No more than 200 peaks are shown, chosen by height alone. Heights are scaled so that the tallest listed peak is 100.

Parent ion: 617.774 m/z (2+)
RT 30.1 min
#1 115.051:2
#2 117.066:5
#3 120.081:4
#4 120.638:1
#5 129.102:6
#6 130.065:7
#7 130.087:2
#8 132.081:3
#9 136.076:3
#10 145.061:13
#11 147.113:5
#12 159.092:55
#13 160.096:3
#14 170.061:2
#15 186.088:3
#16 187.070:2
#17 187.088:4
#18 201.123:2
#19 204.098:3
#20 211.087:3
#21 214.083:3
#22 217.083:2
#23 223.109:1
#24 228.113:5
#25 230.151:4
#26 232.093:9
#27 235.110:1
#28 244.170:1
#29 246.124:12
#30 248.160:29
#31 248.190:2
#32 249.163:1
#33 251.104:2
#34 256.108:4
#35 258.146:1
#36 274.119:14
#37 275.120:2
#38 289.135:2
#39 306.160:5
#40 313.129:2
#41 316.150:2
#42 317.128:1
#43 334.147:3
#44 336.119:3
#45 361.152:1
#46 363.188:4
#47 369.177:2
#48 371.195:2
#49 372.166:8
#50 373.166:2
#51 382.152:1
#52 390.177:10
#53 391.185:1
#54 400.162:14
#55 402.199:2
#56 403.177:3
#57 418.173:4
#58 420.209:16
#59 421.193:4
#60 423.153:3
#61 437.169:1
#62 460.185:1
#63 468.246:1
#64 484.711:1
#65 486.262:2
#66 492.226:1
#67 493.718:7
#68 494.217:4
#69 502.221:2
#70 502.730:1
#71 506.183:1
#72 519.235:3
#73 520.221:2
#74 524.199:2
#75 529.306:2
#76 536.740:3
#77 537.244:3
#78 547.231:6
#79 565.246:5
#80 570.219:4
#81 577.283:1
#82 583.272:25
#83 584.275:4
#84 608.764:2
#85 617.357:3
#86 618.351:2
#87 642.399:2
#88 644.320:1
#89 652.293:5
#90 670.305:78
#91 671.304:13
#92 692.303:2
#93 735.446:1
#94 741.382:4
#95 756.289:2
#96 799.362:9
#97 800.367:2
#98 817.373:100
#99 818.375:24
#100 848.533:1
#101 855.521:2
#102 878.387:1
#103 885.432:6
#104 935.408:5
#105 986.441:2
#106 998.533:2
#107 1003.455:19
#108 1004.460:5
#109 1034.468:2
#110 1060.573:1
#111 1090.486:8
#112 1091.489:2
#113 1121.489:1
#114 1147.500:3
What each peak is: 117.07 a2, 120.08 Imm-F, 129.10 y1-H2O, 130.09 y1-NH3, 136.08 Imm-Y, 145.06 b2, 147.11 y1, 159.09 Imm-W, 160.10 Imm-W 13C, 204.10 a3, 214.08 b3-H2O, 217.08 int(DT), 223.11 int(SY-CO), 230.15 y2-H2O, 232.09 b3, 235.11 int(FS), 246.12 int(SW-CO), 248.16 y2, 249.16 y2 13C, 251.10 int(SY), 256.11 int(SW-H2O), 274.12 int(SW), 275.12 int(SW) 13C, 336.12 int(YGD), 363.19 y3, 390.18 a4, 400.16 b4-H2O, 402.20 y4-H2O, 418.17 b4, 420.21 y4, 423.15 int(SYGD), 437.17 int(YGDT), 493.72 y8-NH3²⁺, 494.22 y8-NH3²⁺ 13C, 536.74 y9-H2O²⁺, 537.24 a5, 547.23 b5-H2O, 565.25 b5, 583.27 y5, 584.28 y5 13C, 608.76 precursor-H2O²⁺, 652.29 y6-H2O, 670.31 y6, 671.30 y6 13C, 799.36 y7-H2O, 800.37 y7-H2O 13C, 817.37 y7, 818.38 y7 13C, 1003.46 y8, 1004.46 y8 13C, 1090.49 y9, 1091.49 y9 13C, 1147.50 y10
Candidate: SGSWFSYGDTK [0.99]
Mods: none
Elemental formula: C56H75N13O19
Cleavages seen: 10 of 10
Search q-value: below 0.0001
Species: Cellulophaga lytica
Neutral mass: 1233.533 Da
Order not shown by the fragments: none

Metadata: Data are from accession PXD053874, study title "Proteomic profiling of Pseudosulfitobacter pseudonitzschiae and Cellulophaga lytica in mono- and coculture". Organisms in this study: Cellulophaga lytica and Pseudosulfitobacter pseudonitzschiae. Recorded for this sample: material: cells from agar colonies; medium: RMAR agar (1.2% agar). Enzyme used for proteolysis: trypsin. The mass spectrometer used was Orbitrap Exploris 480, with HCD as the fragmentation method.